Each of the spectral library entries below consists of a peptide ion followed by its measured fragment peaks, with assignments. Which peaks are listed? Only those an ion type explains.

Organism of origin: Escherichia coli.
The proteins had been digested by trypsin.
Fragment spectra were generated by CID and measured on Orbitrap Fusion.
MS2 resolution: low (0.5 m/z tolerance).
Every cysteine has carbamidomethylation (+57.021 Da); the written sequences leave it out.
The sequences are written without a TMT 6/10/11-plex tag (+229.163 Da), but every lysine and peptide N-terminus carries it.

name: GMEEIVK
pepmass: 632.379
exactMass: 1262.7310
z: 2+
moz: [287.31, 376.28, 377.26, 390.22, 418.31, 475.38, 519.20, 547.17, 588.39, 623.36, 676.33, 717.45, 718.42, 789.36, 846.48, 888.42, 889.51, 977.57]
intensity: [14, 100, 9, 11, 18, 66, 16, 47, 55, 59, 73, 54, 14, 71, 40, 63, 8, 20]
label: ["b1", "y1", "y1 13C", "a2", "b2", "y2", "a3", "b3", "y3", "prec-H2O^2", "b4", "y4", "y4 13C", "b5", "y5", "b6", "b6 13C", "y6"]
Match probability: 99%

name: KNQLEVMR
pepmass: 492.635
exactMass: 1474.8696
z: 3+
moz: [175.00, 405.17, 415.34, 471.85, 487.05, 534.13, 536.49, 586.05, 647.39, 651.29, 673.35]
intensity: [8, 18, 17, 19, 42, 6, 100, 88, 10, 79, 8]
label: ["y1", "y3", "b3^2", "b4^2", "prec-H2O^3", "y4", "b5^2", "b6^2", "y5", "b7^2", "a2"]
Match probability: 99%

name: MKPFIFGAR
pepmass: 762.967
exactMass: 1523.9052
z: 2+
moz: [612.08, 640.30, 675.74, 690.35, 718.53, 754.21, 807.41, 808.38, 934.52, 962.57, 1075.64, 1164.57, 1222.84, 1322.81, 1350.70]
intensity: [23, 33, 48, 12, 88, 100, 51, 9, 11, 8, 16, 14, 7, 7, 32]
label: ["b6^2", "b7^2", "b8^2", "a2", "b2", "prec-H2O^2", "y7", "y7 13C", "a4", "b4", "b5", "y8", "b6", "a8", "b8"]
Match probability: 98%

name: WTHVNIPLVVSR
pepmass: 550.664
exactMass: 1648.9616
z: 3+
moz: [327.72, 335.66, 377.14, 434.49, 460.24, 491.04, 517.37, 539.20, 573.38, 654.27, 670.41, 753.35, 783.45, 784.33, 897.52, 980.53]
intensity: [19, 10, 8, 100, 6, 97, 12, 19, 4, 16, 89, 4, 6, 4, 14, 7]
label: ["b3^2", "y6^2", "b4^2", "b5^2", "y4", "b6^2", "b2", "b7^2", "y5", "b3", "y6", "b4", "y7", "y7 13C", "y8", "b6"]
Match probability: 99%

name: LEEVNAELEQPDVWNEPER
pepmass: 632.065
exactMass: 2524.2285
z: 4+
moz: [401.16, 443.39, 564.29, 571.49, 601.24, 644.26, 645.18, 692.79, 699.71, 756.74, 799.06, 814.41, 820.78, 830.36, 831.31, 856.29, 885.48, 913.63, 1014.54, 1015.50]
intensity: [42, 56, 57, 76, 27, 38, 16, 23, 31, 100, 15, 30, 24, 38, 19, 17, 17, 17, 32, 18]
label: ["y3", "b6^2", "b8^2", "y9^2", "b3", "y5", "y5 13C", "b10^2", "y11^2", "y12^2", "b12^2", "b5", "y13^2", "y6", "y6 13C", "y14^2", "b6", "y15^2", "b7", "b7 13C"]
Match probability: 99%